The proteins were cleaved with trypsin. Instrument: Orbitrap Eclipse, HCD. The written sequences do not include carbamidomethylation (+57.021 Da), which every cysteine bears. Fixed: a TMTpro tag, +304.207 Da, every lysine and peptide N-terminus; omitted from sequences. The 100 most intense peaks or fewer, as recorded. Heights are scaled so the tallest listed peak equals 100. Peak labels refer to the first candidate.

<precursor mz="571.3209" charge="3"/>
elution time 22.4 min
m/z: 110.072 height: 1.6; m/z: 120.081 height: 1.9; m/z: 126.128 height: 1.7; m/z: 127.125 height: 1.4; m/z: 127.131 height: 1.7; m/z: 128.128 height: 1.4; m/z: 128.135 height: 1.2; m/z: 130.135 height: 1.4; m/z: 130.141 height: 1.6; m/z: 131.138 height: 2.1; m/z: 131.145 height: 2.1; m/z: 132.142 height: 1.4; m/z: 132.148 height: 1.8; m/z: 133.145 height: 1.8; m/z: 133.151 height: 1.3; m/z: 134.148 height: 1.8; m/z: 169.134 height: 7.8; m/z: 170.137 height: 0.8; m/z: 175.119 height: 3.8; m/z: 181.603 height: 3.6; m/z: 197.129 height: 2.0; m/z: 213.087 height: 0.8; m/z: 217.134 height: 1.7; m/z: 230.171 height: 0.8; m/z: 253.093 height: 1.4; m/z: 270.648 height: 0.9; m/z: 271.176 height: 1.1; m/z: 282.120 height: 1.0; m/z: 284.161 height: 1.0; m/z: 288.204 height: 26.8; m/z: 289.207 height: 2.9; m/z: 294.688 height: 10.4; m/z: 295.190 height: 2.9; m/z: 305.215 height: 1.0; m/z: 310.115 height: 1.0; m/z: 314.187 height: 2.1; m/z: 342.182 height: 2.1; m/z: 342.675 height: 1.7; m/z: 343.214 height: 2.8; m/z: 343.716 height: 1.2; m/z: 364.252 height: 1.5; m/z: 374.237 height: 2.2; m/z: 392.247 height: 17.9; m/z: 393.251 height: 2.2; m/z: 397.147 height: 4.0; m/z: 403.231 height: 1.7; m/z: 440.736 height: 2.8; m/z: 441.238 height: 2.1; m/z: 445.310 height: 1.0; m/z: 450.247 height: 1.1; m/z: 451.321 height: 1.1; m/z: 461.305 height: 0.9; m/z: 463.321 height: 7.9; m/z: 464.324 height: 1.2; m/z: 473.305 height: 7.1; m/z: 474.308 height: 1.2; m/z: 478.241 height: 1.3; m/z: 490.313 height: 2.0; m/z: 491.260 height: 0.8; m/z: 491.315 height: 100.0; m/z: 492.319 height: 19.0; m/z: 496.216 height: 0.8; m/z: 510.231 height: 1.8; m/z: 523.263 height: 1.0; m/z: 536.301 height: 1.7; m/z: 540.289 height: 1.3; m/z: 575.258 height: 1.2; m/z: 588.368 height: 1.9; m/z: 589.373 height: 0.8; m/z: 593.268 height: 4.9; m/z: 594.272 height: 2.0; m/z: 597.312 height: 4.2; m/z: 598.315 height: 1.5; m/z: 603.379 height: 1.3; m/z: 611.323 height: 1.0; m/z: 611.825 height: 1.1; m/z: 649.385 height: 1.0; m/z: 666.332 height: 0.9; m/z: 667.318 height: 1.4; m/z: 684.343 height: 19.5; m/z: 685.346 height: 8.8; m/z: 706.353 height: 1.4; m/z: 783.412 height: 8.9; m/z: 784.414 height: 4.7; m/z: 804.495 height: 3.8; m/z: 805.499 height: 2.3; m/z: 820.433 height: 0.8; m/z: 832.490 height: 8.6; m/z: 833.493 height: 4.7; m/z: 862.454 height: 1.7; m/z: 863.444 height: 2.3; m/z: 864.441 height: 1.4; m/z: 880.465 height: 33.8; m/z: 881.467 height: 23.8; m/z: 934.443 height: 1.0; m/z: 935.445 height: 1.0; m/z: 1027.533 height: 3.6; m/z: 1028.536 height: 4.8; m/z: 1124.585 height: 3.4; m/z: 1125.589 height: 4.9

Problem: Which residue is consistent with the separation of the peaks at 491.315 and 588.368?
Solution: The observed gap, 97.053, agrees with the residue mass of proline (P), 97.053.

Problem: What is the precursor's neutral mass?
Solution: In daltons, 1710.941, from (m/z − 1.00728) × 3.

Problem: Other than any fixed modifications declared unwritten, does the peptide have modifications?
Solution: The answer is no.

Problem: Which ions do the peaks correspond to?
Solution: 175.119 y1, 288.204 y2, 403.231 y3, 540.289 y4, 270.648 y4^2, 597.312 y5, 684.343 y6, 342.675 y6^2, 783.412 y7, 880.465 y8, 440.736 y8^2, 1027.533 y9, 1124.585 y10, 611.323 y11^2, 392.247 b1, 491.315 b2, 588.368 b3, 832.490 b5, 271.176 y2-NH3, 523.263 y4-NH3, 666.332 y6-H2O, 667.318 y6-NH3, 862.454 y8-H2O, 863.444 y8-NH3, 473.305 b2-H2O, 364.252 a1, 463.321 a2, 804.495 a5, 169.134 int. VP-CO, 197.129 int. VP, 253.093 int. HD, 282.120 int. SGH, 284.161 int. PVS, 310.115 int. GHD, 342.182 int. PPF, 397.147 int. SGHD, 478.241 int. PVSGH, 593.268 int. PVSGHD, 110.072 imm. H, 120.081 imm. F, 305.215 cleaved tag, 126.128 reporter ion, 127.125 reporter ion, 127.131 reporter ion, 128.128 reporter ion, 128.135 reporter ion, 130.135 reporter ion, 130.141 reporter ion, 131.138 reporter ion, 131.145 reporter ion, 132.142 reporter ion, 132.148 reporter ion, 133.145 reporter ion, 133.151 reporter ion, 134.148 reporter ion, 170.137 int. VP-CO M+1, 289.207 y2 M+1, 393.251 b1 M+1, 441.238 y8^2 M+1, 464.324 a2 M+1, 474.308 b2-H2O M+1, 492.319 b2 M+1, 589.373 b3 M+1, 594.272 int. PVSGHD M+1, 598.315 y5 M+1, 611.825 y11^2 M+1, 685.346 y6 M+1, 784.414 y7 M+1, 805.499 a5 M+1, 833.493 b5 M+1, 864.441 y8-NH3 M+1, 881.467 y8 M+1

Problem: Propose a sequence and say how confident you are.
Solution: SVPPFPVSGHDIR 0.99

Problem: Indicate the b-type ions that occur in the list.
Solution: b1, b2, b3 and b5.

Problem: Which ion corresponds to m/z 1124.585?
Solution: The signal at m/z 1124.585 is annotated y10: the last 10 residues (PFPVSGHDIR), charge 1+.

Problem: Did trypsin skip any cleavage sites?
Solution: Missed sites: 0.